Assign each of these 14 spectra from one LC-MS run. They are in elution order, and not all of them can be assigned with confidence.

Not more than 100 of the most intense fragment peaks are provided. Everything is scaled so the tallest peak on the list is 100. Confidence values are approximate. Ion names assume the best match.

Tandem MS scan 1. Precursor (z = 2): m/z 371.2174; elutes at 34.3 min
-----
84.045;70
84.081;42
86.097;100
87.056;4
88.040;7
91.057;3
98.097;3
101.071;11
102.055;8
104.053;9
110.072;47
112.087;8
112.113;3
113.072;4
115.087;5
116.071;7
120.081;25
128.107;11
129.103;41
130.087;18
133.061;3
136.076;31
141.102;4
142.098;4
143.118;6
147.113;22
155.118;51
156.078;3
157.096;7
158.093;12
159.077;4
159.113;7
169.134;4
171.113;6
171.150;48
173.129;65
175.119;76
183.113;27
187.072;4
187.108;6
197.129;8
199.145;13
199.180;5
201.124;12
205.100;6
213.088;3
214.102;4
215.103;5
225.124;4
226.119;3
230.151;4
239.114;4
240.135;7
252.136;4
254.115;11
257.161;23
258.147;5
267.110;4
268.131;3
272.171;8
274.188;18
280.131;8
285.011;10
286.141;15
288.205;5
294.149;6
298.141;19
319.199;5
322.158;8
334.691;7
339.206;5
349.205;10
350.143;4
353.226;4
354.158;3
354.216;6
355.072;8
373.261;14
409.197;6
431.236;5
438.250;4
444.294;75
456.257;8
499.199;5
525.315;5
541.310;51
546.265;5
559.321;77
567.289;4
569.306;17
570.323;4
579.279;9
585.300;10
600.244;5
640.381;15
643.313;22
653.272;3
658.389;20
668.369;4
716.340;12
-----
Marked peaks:
immonium D	88.040
immonium R-NH3	112.087
a2	155.118
y1-NH3	158.093
y1	175.119
b2	183.113
y2-NH3	257.161
y2	274.188
b3-H2O	280.131
internal VDA	286.141
b3	298.141
y3	373.261
y4	444.294
y5-H2O	541.310
y5	559.321
y6-H2O	640.381
y6	658.389
Shortlist:
#1 T[Dehydrated]VDAVVR, 65%
#2 TVD[Dehydrated]AVVR, 25%

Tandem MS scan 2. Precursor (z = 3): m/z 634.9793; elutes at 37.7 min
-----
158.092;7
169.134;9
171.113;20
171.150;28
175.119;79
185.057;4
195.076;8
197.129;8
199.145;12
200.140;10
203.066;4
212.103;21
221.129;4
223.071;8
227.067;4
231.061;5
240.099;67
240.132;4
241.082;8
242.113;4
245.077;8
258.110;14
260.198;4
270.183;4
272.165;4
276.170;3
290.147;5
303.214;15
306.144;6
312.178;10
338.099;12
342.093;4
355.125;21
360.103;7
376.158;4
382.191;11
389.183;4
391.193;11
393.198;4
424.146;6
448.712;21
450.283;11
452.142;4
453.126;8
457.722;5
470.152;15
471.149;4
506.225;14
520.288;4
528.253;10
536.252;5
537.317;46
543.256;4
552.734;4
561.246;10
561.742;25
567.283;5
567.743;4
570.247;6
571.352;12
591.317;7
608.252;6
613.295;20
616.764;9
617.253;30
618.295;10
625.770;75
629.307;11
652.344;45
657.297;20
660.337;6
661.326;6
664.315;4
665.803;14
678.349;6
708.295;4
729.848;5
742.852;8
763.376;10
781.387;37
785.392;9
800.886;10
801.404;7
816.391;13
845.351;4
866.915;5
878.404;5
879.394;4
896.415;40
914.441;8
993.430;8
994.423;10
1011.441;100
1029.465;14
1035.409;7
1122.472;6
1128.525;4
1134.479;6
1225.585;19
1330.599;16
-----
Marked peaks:
y1-NH3	158.092
b1	171.113
y1	175.119
b2	272.165
internal TFG	306.144
y2	312.178
y6^2+	393.198
y7-H2O^2+	448.712
y7^2+	457.722
y8-H2O^2+	506.225
y4	528.253
y10^2+	613.295
parent-NH3^3+	629.307
y5	657.297
b6-H2O	660.337
b6-NH3	661.326
b6	678.349
y13^2+	742.852
y6	785.392
y14^2+	816.391
y15^2+	866.915
y7-H2O	896.415
y7	914.441
y8-H2O	1011.441
y8	1029.465
y9	1128.525
y10	1225.585
Shortlist:
#1 [Acetyl]-KTFGTTPVDEKESEHR, 85%
Modified residues: acetylation on the N-terminus | Order not shown by the fragments: G4-T6, S13-E14

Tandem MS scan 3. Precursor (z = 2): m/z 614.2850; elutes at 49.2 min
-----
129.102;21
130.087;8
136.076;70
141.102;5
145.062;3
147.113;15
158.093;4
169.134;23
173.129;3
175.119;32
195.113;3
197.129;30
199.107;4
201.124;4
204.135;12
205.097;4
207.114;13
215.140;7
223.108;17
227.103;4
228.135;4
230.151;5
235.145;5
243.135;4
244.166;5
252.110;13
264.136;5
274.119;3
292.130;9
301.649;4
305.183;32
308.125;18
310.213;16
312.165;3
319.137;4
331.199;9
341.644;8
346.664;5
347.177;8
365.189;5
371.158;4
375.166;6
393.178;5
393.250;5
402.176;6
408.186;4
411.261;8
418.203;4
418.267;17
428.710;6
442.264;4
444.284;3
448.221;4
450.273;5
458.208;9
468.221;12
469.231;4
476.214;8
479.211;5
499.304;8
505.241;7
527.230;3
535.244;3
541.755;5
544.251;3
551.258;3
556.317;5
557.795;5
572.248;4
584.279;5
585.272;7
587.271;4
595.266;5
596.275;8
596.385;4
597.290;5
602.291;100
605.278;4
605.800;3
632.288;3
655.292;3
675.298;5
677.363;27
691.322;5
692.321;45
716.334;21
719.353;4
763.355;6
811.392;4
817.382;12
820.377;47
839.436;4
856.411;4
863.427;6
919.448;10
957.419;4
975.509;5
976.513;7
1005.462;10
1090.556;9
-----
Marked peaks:
immonium Y	136.076
b2	145.062
y1-NH3	158.093
y1	175.119
internal VGA	228.135
b3	308.125
y5^2+	346.664
y7-NH3^2+	402.176
b6	535.244
y9^2+	541.755
y4	595.266
parent-NH3^2+	605.278
y5-NH3	675.298
y5	692.321
y6	763.355
y7	820.377
y8	919.448
Shortlist:
#1 SGYVGAPPYC[Carbamidomethyl]R at M+1, 99%
Modified residues: carbamidomethylation on C10 | Order not shown by the fragments: S1-G2, P8-C10

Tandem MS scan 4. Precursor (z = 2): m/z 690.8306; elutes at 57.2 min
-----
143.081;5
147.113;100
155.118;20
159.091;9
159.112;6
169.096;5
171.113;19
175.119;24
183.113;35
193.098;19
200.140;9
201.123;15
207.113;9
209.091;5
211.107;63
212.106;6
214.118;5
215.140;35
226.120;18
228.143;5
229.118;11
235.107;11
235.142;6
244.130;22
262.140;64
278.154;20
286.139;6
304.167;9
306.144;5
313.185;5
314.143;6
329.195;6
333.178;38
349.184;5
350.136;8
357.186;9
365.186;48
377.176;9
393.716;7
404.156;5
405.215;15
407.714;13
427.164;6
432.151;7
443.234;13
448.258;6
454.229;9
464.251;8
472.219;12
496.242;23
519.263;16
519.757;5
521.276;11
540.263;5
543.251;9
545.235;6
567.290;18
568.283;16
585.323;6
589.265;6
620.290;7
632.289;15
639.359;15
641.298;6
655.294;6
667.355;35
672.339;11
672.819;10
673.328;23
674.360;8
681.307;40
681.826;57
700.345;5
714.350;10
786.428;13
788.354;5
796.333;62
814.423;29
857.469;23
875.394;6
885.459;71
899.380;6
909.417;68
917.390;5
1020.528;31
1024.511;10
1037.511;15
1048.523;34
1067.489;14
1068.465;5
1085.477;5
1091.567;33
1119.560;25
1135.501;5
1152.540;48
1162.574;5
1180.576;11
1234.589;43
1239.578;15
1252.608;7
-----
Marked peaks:
y1	147.113
a2	201.123
b2-H2O	211.107
internal GVS-H2O	226.120
b2	229.118
internal GVS	244.130
y2	278.154
y3	365.186
b4-H2O	454.229
y4	464.251
y9^2+	519.263
y5	521.276
b10-H2O^2+	543.251
b5	585.323
y11^2+	620.290
y6	681.307
parent-H2O^2+	681.826
b6	700.345
y7	796.333
y8	909.417
y9	1037.511
y10	1152.540
y11	1239.578
Shortlist:
#1 [Acetyl]-VSDKLDC[Carbamidomethyl]GVSMK, 90%
Modified residues: acetylation on the N-terminus and carbamidomethylation on C7 | Order not shown by the fragments: none

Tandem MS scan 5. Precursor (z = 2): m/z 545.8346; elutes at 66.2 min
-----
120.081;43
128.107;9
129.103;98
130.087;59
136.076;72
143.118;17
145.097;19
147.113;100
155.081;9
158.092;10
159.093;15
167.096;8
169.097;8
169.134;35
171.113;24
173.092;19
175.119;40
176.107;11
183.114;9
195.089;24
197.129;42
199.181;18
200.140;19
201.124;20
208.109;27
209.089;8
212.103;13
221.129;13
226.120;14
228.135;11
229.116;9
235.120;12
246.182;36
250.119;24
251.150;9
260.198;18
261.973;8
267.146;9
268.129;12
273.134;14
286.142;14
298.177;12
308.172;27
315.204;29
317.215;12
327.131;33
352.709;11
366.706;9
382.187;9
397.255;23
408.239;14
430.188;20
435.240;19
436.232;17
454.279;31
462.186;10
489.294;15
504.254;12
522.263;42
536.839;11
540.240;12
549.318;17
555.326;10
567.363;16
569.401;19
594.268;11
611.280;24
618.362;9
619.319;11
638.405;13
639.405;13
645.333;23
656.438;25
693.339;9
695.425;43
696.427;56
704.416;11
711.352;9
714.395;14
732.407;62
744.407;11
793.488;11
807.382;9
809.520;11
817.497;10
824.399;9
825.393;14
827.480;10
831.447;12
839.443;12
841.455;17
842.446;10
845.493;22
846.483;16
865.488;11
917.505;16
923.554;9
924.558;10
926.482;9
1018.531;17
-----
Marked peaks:
y1-H2O	129.103
y1-NH3	130.087
y1	147.113
a2	169.134
b2	197.129
y2	246.182
b3	298.177
b7^2+	366.706
y7^2+	397.255
b4	435.240
b5-H2O	504.254
b5	522.263
parent-H2O^2+	536.839
y5	569.401
b6	619.319
y6-NH3	639.405
y6	656.438
a7	704.416
b7-H2O	714.395
b7	732.407
y7	793.488
a8	817.497
b8-H2O	827.480
b8	845.493
Shortlist:
#1 [Delta:H(2)C(2)]-IGTHSPLIVK, 40%

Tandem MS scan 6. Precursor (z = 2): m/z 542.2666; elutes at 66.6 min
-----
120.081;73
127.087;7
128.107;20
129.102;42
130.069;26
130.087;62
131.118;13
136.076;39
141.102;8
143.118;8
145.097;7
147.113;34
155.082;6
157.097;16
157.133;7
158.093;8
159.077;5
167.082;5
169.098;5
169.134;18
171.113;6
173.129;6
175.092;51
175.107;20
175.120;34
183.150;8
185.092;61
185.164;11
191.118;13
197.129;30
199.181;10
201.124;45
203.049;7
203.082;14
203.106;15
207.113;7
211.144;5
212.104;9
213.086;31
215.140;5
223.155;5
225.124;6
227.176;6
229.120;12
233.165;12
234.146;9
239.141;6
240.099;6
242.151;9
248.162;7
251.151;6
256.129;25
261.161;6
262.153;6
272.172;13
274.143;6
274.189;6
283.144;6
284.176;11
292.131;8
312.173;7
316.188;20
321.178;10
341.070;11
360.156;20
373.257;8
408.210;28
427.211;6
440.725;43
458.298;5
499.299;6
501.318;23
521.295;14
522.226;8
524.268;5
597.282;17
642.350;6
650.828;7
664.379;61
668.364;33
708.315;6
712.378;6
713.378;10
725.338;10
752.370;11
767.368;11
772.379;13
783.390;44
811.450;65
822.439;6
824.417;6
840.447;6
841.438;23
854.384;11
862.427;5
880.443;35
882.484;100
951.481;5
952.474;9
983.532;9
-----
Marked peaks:
immonium F	120.081
y1-H2O	129.102
y1-NH3	130.087
y1	147.113
a2	175.092
y2	234.146
y3	321.178
internal PDF	360.156
y4	408.210
y8^2+	440.725
y5	521.295
y6	668.364
y7	783.390
y8-H2O	862.427
y8	880.443
y9	951.481
Shortlist:
#1 MAPDFLSSSK at M+1, 99%
Modified residues: none | Order not shown by the fragments: none

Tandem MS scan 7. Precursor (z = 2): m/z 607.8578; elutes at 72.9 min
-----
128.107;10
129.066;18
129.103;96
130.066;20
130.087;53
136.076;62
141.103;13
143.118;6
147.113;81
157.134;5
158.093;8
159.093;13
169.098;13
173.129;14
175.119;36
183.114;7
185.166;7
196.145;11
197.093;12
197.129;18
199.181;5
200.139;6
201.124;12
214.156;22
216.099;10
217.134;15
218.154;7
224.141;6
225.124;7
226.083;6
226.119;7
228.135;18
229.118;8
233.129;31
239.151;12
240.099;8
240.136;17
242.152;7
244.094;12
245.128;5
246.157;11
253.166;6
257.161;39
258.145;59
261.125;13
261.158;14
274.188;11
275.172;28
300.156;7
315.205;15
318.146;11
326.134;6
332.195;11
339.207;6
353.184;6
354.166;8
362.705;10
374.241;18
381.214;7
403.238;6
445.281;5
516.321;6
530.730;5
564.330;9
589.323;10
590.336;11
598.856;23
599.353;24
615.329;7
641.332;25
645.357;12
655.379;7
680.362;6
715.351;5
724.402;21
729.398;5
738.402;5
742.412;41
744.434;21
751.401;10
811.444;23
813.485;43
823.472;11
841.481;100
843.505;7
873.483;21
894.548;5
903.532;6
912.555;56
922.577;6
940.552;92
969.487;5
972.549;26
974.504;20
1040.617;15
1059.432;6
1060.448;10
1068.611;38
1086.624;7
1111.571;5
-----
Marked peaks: -
Shortlist: no peptide assigned

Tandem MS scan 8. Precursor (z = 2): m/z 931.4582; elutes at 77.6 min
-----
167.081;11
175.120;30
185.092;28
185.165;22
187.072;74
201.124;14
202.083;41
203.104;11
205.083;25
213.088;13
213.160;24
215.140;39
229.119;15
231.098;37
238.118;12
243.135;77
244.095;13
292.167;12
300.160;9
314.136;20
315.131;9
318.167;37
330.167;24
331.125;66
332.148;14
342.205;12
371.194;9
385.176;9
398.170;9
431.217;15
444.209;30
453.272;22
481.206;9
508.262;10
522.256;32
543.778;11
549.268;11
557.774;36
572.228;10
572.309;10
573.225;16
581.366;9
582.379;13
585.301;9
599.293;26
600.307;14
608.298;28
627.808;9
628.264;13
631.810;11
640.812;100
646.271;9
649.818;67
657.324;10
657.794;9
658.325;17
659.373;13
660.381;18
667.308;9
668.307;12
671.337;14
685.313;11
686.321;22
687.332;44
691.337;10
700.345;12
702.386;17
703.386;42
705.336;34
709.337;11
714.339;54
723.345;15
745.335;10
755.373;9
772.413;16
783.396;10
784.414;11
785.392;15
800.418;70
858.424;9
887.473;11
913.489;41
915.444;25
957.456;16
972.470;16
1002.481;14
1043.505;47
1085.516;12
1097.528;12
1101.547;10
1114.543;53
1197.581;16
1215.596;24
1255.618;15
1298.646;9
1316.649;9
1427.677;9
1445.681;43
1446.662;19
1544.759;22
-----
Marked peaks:
internal TT-H2O	185.092
internal VL-CO	185.165
y2-H2O	187.072
internal DI-CO	201.124
b2	202.083
internal TT	203.104
y2	205.083
internal TE-H2O	213.088
internal VL	213.160
internal EL-CO	215.140
internal DI	229.119
internal TE	231.098
internal EL	243.135
internal NE	244.095
y3-H2O	300.160
internal TTE-H2O	314.136
internal N[Deamidated]GAA	315.131
y3	318.167
internal TEV	330.167
b3	331.125
internal TTE	332.148
internal EVL	342.205
internal TTEV	431.217
b4	444.209
b10^2+	522.256
b11^2+	557.774
b5	572.309
b12-H2O^2+	599.293
b12^2+	608.298
b13-H2O^2+	649.818
b6	687.332
b14-H2O^2+	714.339
b14^2+	723.345
b7-NH3	783.396
b7	800.418
b8	915.444
b9	972.470
b10	1043.505
b11	1114.543
b12-H2O	1197.581
b12	1215.596
b13	1316.649
b14-H2O	1427.677
b14	1445.681
b15	1544.759
Shortlist:
#1 SNELKDIN[Deamidated]GAATTEVLEG, 99%
Modified residues: deamidation on N8 | Order not shown by the fragments: S1-N2, E17-G18

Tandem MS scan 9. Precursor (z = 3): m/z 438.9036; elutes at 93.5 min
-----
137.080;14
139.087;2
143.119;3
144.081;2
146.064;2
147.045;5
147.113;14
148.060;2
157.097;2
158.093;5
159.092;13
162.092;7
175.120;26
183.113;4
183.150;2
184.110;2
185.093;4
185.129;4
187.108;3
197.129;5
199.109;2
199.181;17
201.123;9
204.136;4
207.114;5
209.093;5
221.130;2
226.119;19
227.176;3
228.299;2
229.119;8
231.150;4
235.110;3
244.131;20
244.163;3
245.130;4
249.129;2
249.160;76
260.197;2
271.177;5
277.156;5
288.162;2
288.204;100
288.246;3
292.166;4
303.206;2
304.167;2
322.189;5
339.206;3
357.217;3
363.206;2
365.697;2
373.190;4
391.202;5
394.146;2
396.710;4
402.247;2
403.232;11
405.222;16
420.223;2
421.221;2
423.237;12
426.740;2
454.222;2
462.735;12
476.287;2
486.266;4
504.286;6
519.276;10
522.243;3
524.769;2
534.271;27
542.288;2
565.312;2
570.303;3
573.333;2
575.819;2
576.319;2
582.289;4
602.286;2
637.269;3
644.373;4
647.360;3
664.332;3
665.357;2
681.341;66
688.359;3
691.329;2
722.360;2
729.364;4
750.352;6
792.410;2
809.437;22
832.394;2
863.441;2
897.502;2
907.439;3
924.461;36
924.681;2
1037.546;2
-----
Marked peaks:
y1-NH3	158.093
y1	175.120
internal II-CO	199.181
internal ID-CO	201.123
internal II	227.176
internal ID	229.119
internal DK	244.131
a2	249.160
y2-NH3	271.177
b2	277.156
y2	288.204
internal IDK	357.217
internal FMD	394.146
y6-NH3^2+	396.710
y3	403.232
y6^2+	405.222
y7-NH3^2+	454.222
y7^2+	462.735
internal IDKF	504.286
y8^2+	519.276
internal DKFM	522.243
y4	534.271
y9^2+	575.819
y9^2+ M+1	576.319
y5	681.341
y6-NH3	792.410
y6	809.437
y7-NH3	907.439
y7	924.461
y8	1037.546
Shortlist:
#1 YIIDKFMDLR at M+1, 99%
Modified residues: none | Order not shown by the fragments: none

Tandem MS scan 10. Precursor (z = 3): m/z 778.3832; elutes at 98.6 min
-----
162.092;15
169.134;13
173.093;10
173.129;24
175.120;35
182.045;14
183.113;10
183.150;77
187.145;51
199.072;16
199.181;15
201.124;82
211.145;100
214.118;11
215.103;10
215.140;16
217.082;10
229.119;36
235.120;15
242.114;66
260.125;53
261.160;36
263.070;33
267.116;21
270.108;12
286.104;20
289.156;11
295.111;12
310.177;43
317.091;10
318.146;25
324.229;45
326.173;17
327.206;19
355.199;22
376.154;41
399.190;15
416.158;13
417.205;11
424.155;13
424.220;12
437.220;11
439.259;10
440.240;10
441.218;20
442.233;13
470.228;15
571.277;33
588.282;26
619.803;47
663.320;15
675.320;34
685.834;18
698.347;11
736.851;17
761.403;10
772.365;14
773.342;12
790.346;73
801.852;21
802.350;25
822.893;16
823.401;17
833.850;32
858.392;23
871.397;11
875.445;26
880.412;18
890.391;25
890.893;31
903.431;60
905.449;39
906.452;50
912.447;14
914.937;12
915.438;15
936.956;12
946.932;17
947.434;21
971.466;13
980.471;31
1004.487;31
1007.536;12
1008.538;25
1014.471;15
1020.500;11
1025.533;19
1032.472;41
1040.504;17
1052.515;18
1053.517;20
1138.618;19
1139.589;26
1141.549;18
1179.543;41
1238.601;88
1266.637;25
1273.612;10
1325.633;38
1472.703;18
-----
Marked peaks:
y1	175.120
a2	201.124
b2	229.119
b3	326.173
b4	439.259
y3	440.240
y13-CH4SO^2+	801.852
y13-CH4SO^2+ M+1	802.350
y13^2+	833.850
y14-CH4SO^2+	858.392
y6	871.397
y14^2+	890.391
y14^2+ M+1	890.893
y15-CH4SO^2+	914.937
y15-CH4SO^2+ M+1	915.438
y15^2+	946.932
y15^2+ M+1	947.434
Shortlist:
#1 DIPLIIGFTNSEC[Carbamidomethyl]HM[Oxidation]FQHR at M+2, 70%

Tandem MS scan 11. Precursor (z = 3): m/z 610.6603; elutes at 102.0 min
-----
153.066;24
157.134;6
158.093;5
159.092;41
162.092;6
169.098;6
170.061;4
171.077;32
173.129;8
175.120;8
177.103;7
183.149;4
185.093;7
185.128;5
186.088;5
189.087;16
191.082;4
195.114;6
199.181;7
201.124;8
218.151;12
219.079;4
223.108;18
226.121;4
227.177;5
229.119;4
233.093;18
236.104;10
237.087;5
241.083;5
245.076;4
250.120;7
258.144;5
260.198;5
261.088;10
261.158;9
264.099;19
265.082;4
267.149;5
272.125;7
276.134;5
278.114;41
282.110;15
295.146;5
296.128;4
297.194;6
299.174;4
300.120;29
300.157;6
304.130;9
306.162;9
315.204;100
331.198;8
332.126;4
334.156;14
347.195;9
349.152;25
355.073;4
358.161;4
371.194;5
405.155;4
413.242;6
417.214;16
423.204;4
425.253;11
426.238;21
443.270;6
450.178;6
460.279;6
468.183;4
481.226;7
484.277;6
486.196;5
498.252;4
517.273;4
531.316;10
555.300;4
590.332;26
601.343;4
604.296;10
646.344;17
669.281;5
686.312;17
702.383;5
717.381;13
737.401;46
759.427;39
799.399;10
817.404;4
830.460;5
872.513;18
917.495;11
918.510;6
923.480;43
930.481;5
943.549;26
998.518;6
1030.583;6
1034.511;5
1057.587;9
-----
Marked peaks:
y2	261.158
y5	604.296
b6-NH3	669.281
b6	686.312
y6	717.381
b7	799.399
y7	830.460
y8	917.495
y9	1030.583
Shortlist:
#1 NEKENAILSLIDEVNK at M+1, 70%

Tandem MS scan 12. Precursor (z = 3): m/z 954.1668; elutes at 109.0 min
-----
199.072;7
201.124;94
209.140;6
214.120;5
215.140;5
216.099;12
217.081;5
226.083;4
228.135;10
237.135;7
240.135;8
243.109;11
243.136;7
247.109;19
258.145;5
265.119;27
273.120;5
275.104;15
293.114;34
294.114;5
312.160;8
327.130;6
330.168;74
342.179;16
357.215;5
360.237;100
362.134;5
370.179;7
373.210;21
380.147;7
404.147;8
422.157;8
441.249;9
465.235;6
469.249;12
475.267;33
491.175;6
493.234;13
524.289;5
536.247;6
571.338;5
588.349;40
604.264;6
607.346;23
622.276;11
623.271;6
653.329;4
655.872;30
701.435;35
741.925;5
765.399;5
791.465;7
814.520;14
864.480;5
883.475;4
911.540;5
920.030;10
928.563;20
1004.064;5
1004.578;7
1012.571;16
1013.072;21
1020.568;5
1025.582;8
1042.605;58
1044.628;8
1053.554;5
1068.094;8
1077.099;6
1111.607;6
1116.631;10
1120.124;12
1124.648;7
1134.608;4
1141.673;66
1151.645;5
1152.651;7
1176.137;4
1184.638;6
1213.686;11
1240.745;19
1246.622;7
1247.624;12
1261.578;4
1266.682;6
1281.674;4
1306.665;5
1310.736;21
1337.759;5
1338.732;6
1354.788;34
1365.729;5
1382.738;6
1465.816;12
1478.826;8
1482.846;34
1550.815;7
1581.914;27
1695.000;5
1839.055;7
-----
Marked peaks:
internal ES-H2O	199.072
b2	201.124
internal NV	214.120
internal LE-CO	215.140
internal SQ	216.099
internal ES	217.081
internal VQ	228.135
internal GSI-H2O	240.135
internal QN	243.109
internal LE	243.136
internal GSI	258.145
internal EY-CO	265.119
internal SQG	273.120
internal EY-H2O	275.104
internal EY	293.114
b3-H2O	312.160
b3	330.168
internal VQN	342.179
internal GSIV	357.215
y2	360.237
internal YES-H2O	362.134
internal YES	380.147
internal EYE-H2O	404.147
internal EYE	422.157
internal VQNV	441.249
a4	465.235
y3	475.267
b4	493.234
y9^2+	571.338
y4	588.349
b5-H2O	604.264
b5	622.276
y5	701.435
y12^2+	741.925
y13^2+	791.465
y6	814.520
y7-NH3	911.540
y16^2+	920.030
y7	928.563
y18-NH3^2+	1004.064
y18^2+	1012.571
y18^2+ M+1	1013.072
y8-NH3	1025.582
y8	1042.605
y19-NH3^2+	1068.094
y20-NH3^2+	1111.607
y20^2+	1120.124
y9-NH3	1124.648
y9	1141.673
y21^2+	1184.638
y10	1240.745
b12-H2O	1261.578
y11-NH3	1337.759
y11	1354.788
y12-NH3	1465.816
y12	1482.846
y13	1581.914
y14	1695.000
y16	1839.055
Shortlist:
#1 SLEYESQGQGSIVQNVVNNLIIDK[Carbamidomethyl]R, 75%

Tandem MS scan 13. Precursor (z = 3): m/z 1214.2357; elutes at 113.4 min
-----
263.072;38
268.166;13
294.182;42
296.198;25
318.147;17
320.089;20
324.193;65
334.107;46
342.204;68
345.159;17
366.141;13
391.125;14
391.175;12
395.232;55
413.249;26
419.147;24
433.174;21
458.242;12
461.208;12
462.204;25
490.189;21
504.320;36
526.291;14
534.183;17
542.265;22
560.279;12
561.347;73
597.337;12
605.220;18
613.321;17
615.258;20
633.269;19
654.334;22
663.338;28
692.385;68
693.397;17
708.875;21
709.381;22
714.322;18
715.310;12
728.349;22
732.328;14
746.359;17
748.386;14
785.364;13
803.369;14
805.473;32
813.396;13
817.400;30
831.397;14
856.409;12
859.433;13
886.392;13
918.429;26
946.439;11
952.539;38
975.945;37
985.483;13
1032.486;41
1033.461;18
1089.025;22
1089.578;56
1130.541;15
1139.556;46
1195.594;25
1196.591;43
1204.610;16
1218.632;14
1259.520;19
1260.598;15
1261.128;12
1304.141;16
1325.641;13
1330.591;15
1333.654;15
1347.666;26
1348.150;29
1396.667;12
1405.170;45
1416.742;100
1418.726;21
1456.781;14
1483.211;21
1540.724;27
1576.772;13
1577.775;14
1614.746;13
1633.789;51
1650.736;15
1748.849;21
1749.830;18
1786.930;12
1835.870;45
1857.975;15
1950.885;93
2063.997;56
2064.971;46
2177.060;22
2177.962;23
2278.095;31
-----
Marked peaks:
internal M[Oxidation]D	263.072
internal GPL	268.166
y2	294.182
b3-H2O	324.193
internal AM[Oxidation]D	334.107
b3	342.204
b4-H2O	395.232
b4	413.249
internal DSSE	419.147
y4	504.320
b5-H2O	542.265
b5	560.279
y5	561.347
y6	692.385
y12^2+	708.875
y12^2+ M+1	709.381
b7-H2O	714.322
b7	732.328
y7	805.473
b8-H2O	813.396
y14^2+	817.400
b8	831.397
y16^2+	918.429
b9	946.439
y8	952.539
y17^2+	975.945
y18^2+	1032.486
b10	1033.461
y19^2+	1089.025
y9	1089.578
y20-H2O^2+	1130.541
y20^2+	1139.556
y10	1218.632
y22^2+	1260.598
y23^2+	1304.141
y24^2+	1347.666
y25-NH3^2+	1396.667
y25^2+	1405.170
y12	1416.742
y27^2+	1483.211
y28^2+	1540.724
b15	1576.772
b15 M+1	1577.775
y14	1633.789
y15	1748.849
y16	1835.870
y17	1950.885
y18	2063.997
y19	2177.060
y20	2278.095
Shortlist:
#1 ELVAM[Oxidation]DGVDSSEITLIDSDGC[Carbamidomethyl]PTEHFIMGPLFK at M+1, 99%
Modified residues: oxidation on M5 and carbamidomethylation on C21 | Order not shown by the fragments: E1-V3, E12-I13, G20-C21, P22-T23, P30-L31, F32-K33

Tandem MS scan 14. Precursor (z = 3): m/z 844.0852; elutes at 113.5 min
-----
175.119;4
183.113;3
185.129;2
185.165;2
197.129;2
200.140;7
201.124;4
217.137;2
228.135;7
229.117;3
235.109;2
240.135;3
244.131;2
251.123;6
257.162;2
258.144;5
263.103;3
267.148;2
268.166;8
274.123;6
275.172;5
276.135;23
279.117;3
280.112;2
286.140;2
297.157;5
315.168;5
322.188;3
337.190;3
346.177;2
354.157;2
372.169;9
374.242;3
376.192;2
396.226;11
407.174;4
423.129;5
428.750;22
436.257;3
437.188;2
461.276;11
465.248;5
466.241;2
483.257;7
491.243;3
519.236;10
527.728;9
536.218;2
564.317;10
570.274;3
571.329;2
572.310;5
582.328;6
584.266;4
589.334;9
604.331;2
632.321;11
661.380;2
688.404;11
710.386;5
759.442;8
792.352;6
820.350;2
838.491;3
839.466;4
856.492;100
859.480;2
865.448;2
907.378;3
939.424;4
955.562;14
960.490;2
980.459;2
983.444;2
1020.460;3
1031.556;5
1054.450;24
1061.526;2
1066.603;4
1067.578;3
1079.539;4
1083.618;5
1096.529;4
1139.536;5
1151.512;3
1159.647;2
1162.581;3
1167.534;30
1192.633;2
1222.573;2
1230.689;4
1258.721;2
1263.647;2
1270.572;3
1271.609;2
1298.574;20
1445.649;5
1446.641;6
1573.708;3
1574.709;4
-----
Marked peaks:
internal VP	197.129
internal QV-CO	200.140
internal DL-CO	201.124
internal QV	228.135
internal DL	229.117
b2	235.109
internal MF-CO	251.123
y2-H2O	257.162
y2-NH3	258.144
internal FD	263.103
internal VPA	268.166
internal IC[Carbamidomethyl]	274.123
y2	275.172
internal FQ	276.135
internal MF	279.117
internal VQS-H2O	297.157
internal VQS	315.168
b3-H2O	354.157
b3	372.169
y3	374.242
internal QVPA	396.226
internal MFQ	407.174
y8^2+	428.750
y4	461.276
internal PAVQS	483.257
a4	491.243
b4	519.236
b8^2+	527.728
internal IC[Carbamidomethyl]FD	536.218
y5-NH3	572.310
internal PAVQSV	582.328
b9^2+	584.266
y5	589.334
b5	632.321
y6	688.404
y7	759.442
b6	792.352
y8-NH3	839.466
y8	856.492
b7	939.424
y9	955.562
b8	1054.450
y10-NH3	1066.603
y10	1083.618
a9	1139.536
b9	1167.534
y11	1230.689
a10	1270.572
b10	1298.574
b11	1445.649
b11 M+1	1446.641
b12	1573.708
b12 M+1	1574.709
Shortlist:
#1 FSHFIC[Carbamidomethyl]FDLMFQVPAVQSVQK at M+2, 45%
#2 FSHFIC[Carbamidomethyl]FDIMFQVPAVQSVQK at M+2, 45%

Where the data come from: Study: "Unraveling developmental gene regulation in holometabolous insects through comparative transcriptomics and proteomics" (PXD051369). Organism: Bombyx mori. The sample: material: whole animal; time: pupa, day 3 post-pupation; stage: pupa. The protein sample was treated with trypsin for digestion. Instrument used: Orbitrap Exploris 480. Fragmentation used: HCD.